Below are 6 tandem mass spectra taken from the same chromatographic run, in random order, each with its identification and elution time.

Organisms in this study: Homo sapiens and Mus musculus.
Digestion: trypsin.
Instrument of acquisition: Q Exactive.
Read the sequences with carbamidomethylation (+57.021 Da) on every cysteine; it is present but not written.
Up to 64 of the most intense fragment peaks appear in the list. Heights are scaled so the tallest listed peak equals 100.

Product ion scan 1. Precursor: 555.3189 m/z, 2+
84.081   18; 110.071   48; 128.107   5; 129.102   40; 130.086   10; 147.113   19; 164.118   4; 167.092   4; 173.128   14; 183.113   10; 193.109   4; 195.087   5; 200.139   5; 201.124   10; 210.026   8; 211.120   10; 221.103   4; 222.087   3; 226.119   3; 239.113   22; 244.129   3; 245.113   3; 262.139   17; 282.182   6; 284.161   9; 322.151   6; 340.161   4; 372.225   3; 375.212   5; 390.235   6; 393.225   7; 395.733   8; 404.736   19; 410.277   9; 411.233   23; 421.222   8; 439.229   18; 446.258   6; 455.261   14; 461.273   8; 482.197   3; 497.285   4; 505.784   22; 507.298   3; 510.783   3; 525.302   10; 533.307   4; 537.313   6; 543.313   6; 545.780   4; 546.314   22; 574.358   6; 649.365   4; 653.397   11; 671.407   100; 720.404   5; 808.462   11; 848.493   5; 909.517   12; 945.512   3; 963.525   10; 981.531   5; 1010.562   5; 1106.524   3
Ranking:
- VTTHPLAKDK (very strong, 99%)
Ion assignments: [(84.081, "imm(K-NH3)"), (110.071, "imm(H)"), (129.102, "y1-H2O"), (130.086, "y1-NH3"), (147.113, "y1"), (173.128, "a2"), (183.113, "b2-H2O"), (200.139, "internal AK"), (201.124, "b2"), (211.120, "internal TH-CO"), (221.103, "internal TH-H2O"), (239.113, "internal TH"), (244.129, "y2-H2O"), (245.113, "y2-NH3"), (262.139, "y2"), (282.182, "internal PLA"), (284.161, "b3-H2O"), (322.151, "internal TTH-H2O"), (340.161, "internal TTH"), (372.225, "y3-H2O"), (390.235, "y3"), (395.733, "y7-H2O(2+)"), (404.736, "y7(2+)"), (410.277, "internal PLAK"), (411.233, "a4"), (421.222, "b4-H2O"), (439.229, "b4"), (446.258, "y8-H2O(2+)"), (455.261, "y8(2+)"), (461.273, "y4"), (505.784, "y9(2+)"), (525.302, "internal PLAKD"), (546.314, "prec-H2O(2+)"), (574.358, "y5"), (649.365, "b6"), (653.397, "y6-H2O"), (671.407, "y6"), (720.404, "b7"), (808.462, "y7"), (848.493, "b8"), (909.517, "y8"), (945.512, "b9-H2O"), (963.525, "b9"), (1010.562, "y9")]
Recorded at 23.2 min

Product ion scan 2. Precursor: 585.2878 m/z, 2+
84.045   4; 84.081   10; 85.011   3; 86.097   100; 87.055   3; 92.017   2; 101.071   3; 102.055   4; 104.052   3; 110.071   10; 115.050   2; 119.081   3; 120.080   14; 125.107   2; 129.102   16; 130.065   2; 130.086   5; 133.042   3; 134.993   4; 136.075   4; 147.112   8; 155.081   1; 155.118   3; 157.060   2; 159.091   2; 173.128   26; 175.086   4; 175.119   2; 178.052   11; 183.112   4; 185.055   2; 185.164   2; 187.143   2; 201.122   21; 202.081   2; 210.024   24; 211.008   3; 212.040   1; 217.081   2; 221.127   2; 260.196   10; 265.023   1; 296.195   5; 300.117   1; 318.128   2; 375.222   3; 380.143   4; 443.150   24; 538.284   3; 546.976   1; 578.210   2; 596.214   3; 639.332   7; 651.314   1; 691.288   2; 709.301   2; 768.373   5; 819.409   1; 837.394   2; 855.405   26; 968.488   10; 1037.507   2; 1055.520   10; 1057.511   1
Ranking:
- NPFCLYDIK (very strong, 99%)
Ion assignments: [(84.081, "imm(K-NH3)"), (86.097, "imm(L/I)"), (87.055, "a1"), (120.080, "imm(F)"), (129.102, "y1-H2O"), (130.086, "y1-NH3"), (133.042, "imm(C(cam))"), (136.075, "imm(Y)"), (147.112, "y1"), (260.196, "y2"), (375.222, "y3"), (538.284, "y4"), (1037.507, "y8-H2O"), (1055.520, "y8")]
Recorded at 98.6 min

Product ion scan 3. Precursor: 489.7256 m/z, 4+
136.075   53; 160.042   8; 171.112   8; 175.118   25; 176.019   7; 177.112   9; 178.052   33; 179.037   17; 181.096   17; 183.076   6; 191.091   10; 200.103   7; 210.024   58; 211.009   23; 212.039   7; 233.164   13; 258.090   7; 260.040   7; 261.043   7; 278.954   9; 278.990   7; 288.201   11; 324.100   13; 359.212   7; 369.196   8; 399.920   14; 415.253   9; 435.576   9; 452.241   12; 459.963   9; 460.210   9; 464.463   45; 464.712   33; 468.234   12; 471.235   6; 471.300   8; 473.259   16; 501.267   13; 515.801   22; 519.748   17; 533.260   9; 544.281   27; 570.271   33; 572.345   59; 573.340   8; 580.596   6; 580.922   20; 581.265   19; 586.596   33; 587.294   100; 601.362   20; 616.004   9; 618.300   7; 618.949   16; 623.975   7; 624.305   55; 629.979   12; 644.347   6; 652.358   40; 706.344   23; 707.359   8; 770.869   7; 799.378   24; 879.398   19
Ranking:
- TPCGEGSKTWDRFQMR (very strong, 99%)
Ion assignments: [(171.112, "a2"), (175.118, "y1"), (181.096, "b2-H2O"), (369.196, "y5(2+)"), (464.463, "y15(4+)"), (464.712, "y15(4+)+i"), (471.235, "y11(3+)"), (519.748, "y7(2+)"), (533.260, "y13(3+)"), (570.271, "y8(2+)"), (586.596, "y14(3+)"), (618.949, "y15(3+)"), (706.344, "y11(2+)"), (770.869, "y12(2+)"), (799.378, "y13(2+)"), (879.398, "y14(2+)")]
Recorded at 85.3 min

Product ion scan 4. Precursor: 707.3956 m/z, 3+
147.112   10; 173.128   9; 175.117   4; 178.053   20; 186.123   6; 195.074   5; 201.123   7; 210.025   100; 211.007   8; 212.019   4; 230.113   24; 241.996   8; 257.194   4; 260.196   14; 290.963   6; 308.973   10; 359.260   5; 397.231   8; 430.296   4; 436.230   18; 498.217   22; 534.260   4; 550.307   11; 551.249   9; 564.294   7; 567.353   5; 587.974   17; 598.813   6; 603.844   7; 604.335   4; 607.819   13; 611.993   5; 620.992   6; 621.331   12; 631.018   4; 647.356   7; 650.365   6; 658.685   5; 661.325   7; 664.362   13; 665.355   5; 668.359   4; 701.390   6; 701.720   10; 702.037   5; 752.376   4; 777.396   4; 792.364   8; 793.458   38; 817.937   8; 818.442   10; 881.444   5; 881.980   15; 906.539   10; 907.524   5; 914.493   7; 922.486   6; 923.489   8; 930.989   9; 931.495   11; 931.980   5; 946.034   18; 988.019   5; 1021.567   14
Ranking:
- TQKKAEVEGKDLPEHAVLK (very strong, 99%)
Ion assignments: [(147.112, "y1"), (186.123, "internal GK"), (230.113, "b2"), (257.194, "internal KK"), (260.196, "y2"), (359.260, "y3"), (397.231, "y7(2+)"), (430.296, "y4"), (550.307, "b10(2+)"), (567.353, "y5"), (598.813, "b11-H2O(2+)"), (603.844, "y11(2+)"), (607.819, "b11(2+)"), (664.362, "b12(2+)"), (668.359, "y12(2+)"), (701.390, "prec-H2O(3+)"), (701.720, "prec-NH3(3+)"), (793.458, "y7"), (817.937, "y15(2+)"), (818.442, "y15(2+)+i"), (881.980, "y16(2+)"), (906.539, "y8"), (914.493, "b8"), (922.486, "b17-NH3(2+)"), (930.989, "b17(2+)"), (931.495, "b17(2+)+i"), (946.034, "y17(2+)"), (1021.567, "y9")]
Recorded at 63.1 min

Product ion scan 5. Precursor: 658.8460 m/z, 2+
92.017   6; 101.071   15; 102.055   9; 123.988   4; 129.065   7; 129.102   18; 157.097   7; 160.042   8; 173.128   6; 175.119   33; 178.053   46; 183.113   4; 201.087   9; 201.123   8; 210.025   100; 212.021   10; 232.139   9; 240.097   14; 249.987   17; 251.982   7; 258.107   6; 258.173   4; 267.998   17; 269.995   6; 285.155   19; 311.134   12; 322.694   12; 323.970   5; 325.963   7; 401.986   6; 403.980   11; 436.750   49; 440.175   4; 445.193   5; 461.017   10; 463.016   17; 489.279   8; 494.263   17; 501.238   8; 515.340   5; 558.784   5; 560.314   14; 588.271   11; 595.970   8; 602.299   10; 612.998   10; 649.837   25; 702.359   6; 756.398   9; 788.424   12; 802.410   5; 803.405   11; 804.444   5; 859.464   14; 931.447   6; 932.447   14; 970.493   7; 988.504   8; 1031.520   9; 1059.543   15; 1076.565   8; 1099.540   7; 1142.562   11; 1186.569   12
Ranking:
- ISEDVEERLAR (very strong, 99%)
Ion assignments: [(102.055, "imm(E)"), (173.128, "a2"), (175.119, "y1"), (183.113, "b2-H2O"), (201.123, "b2"), (322.694, "y5(2+)"), (436.750, "y7(2+)"), (445.193, "b4"), (494.263, "y8(2+)"), (515.340, "y4"), (558.784, "y9(2+)"), (602.299, "y10(2+)"), (649.837, "prec-H2O(2+)"), (756.398, "y6-NH3"), (970.493, "y8-NH3"), (1099.540, "y9-NH3"), (1142.562, "b10"), (1186.569, "y10-NH3")]
Recorded at 68.7 min

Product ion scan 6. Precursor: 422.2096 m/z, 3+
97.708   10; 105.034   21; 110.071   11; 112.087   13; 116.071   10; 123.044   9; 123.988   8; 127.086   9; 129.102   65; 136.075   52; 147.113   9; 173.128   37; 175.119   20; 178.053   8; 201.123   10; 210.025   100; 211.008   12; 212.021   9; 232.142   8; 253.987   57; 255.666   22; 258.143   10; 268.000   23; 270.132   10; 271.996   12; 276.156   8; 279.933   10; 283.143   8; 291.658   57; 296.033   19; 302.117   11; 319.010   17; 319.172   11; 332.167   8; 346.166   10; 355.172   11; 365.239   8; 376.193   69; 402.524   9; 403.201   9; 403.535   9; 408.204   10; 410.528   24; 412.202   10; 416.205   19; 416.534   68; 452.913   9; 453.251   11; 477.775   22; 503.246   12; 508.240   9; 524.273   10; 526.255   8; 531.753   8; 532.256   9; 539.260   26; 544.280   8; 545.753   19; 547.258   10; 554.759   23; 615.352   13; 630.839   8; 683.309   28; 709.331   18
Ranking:
- GPRRDGSYGSGR (very strong, 99%)
Ion assignments: [(112.087, "imm(R-NH3)"), (127.086, "a2"), (136.075, "imm(Y)"), (175.119, "y1"), (232.142, "y2"), (270.132, "y5(2+)"), (283.143, "b5-NH3(2+)"), (291.658, "b5(2+)"), (319.172, "y3"), (355.172, "b7-NH3(2+)"), (376.193, "y4"), (403.201, "y11(3+)"), (403.535, "y11(3+)+i"), (416.205, "prec-H2O(3+)"), (416.534, "prec-NH3(3+)"), (508.240, "b10-H2O(2+)"), (539.260, "y5"), (545.753, "b11(2+)"), (547.258, "y10-NH3(2+)"), (683.309, "y7"), (709.331, "b7-NH3")]
Recorded at 18.9 min